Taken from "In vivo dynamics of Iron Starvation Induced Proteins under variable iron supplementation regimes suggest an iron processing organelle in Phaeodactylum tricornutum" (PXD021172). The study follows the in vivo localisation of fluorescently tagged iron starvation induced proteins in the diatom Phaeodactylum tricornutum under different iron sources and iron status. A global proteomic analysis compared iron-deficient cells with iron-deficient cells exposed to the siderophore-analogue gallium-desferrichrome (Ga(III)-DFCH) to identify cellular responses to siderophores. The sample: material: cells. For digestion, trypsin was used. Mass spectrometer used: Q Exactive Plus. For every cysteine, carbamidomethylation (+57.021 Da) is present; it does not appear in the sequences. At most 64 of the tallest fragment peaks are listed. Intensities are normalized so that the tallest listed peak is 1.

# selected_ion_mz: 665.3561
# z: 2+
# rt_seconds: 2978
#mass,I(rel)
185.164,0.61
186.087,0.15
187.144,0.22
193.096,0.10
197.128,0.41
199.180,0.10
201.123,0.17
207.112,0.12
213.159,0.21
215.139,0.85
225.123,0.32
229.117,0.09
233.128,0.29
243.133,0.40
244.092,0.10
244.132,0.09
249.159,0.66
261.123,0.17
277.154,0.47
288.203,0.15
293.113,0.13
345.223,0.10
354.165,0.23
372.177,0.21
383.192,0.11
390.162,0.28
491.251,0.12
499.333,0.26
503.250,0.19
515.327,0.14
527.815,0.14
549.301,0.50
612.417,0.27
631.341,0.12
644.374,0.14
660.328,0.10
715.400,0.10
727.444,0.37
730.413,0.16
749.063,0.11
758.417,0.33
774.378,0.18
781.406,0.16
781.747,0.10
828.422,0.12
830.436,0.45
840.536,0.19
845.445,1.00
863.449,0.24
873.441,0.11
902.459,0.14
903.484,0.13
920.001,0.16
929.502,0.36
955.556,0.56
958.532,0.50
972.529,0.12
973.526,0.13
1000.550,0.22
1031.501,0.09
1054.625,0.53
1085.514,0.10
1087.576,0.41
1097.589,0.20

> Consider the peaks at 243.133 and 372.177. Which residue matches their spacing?
That is a gap of 129.044, so it matches glutamate (E) (residue mass 129.043).

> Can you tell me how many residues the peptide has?
Residue count: 11.

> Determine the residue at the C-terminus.
R (arginine).

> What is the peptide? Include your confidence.
ELELSNENLLR (almost certain)

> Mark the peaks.
215.14 a2 | 225.12 b2-H2O | 243.13 b2 | 288.20 y2 | 354.17 b3-H2O | 372.18 b3 | 515.33 y4 | 644.37 y5 | 758.42 y6 | 828.42 y7-NH3 | 845.45 y7 | 958.53 y8 | 1087.58 y9
Another precursor seems to contribute: YLVDIDIPVKR/2 at m/z 665.89, with 277.15 b2 | 491.25 b4 | 499.33 y4 | 612.42 y5 | 727.44 y6 | 840.54 y7 | 929.50 b8 | 955.56 y8 | 1054.63 y9